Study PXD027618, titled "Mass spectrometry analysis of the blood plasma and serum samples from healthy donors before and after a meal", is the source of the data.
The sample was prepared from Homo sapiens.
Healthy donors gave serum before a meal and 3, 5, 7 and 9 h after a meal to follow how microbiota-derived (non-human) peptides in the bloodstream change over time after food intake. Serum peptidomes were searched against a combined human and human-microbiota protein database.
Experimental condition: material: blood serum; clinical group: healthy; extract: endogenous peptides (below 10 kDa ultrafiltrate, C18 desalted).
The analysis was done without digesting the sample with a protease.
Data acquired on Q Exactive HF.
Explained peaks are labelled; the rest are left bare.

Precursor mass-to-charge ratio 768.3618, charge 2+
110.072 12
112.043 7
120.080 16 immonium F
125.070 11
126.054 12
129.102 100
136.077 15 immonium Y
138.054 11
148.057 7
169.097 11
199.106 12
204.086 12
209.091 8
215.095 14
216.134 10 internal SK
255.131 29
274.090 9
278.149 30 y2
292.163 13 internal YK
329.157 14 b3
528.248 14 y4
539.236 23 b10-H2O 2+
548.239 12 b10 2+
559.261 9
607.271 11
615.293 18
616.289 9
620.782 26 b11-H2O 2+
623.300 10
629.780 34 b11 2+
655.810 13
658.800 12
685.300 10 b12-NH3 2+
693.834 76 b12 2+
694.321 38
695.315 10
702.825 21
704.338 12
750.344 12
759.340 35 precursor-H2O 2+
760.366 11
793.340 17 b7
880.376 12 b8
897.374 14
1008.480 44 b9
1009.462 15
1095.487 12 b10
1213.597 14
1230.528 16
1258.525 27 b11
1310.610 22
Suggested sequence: RGDSTFESKSYKM
Confidence in the match: 99%
Modifications: none; Molecular formula: C65H102N18O23S; Explained intensity: 46%; Taxon: Homo sapiens; Residues the ladder does not order: R1-D3, S4-E7